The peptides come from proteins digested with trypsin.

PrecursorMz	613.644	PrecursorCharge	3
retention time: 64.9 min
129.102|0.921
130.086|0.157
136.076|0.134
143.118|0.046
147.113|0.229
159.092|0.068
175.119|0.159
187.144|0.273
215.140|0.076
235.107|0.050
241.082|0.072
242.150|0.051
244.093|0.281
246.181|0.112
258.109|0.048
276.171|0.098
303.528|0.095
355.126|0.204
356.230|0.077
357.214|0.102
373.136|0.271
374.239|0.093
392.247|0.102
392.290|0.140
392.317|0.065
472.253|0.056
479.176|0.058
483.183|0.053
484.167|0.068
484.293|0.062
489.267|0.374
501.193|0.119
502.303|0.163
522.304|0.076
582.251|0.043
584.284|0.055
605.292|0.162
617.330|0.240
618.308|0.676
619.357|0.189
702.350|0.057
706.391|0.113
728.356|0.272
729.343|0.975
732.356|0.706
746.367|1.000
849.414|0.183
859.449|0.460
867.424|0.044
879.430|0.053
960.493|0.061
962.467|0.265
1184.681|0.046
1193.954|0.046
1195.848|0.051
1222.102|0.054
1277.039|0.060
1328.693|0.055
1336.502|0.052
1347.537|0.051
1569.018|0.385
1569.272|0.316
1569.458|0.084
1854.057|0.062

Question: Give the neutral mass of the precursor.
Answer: 1837.910 Da, obtained as 3 × (m/z − 1.00728).

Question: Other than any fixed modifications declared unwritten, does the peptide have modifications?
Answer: Yes, as follows: acetylation on the N-terminus.

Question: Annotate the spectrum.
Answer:
mz,ion
147.113,y1 +K
246.181,y2 +V
374.239,y3 +Q
489.267,y4 +D
618.308,y5 +E
746.367,y6 +Q
859.449,y7 +I
960.493,y8 +T
502.303,b4
617.330,b5 +D
732.356,b6 +D
879.430,b7 +F
129.102,y1-H2O
130.086,y1-NH3
356.230,y3-H2O
357.214,y3-NH3
728.356,y6-H2O
729.343,y6-NH3
484.293,b4-H2O
962.467,b8-H2O
187.144,internal-TI-CO
215.140,internal-TI
242.150,internal-IQ
244.093,internal-DQ
258.109,internal-QE
276.171,internal-FK
355.126,internal-QED-H2O
373.136,internal-QED
479.176,internal-DDFT
501.193,internal-QEDQ

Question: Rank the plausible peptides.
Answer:
- [+42.0106]-AFKIDDFTIQEDQVK (0.99)

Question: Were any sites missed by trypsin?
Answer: 1, after K3.

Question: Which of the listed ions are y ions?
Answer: y1, y2, y3, y4, y5, y6, y7 and y8.

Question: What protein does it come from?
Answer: 20 kDa calcium-binding protein (SM20, P15845), residues 2 to 16 (other genes whose proteins hold it: 2).

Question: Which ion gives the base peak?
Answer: Ion y6 is the peak at m/z 746.367: the last 6 residues (QEDQVK), charge 1+.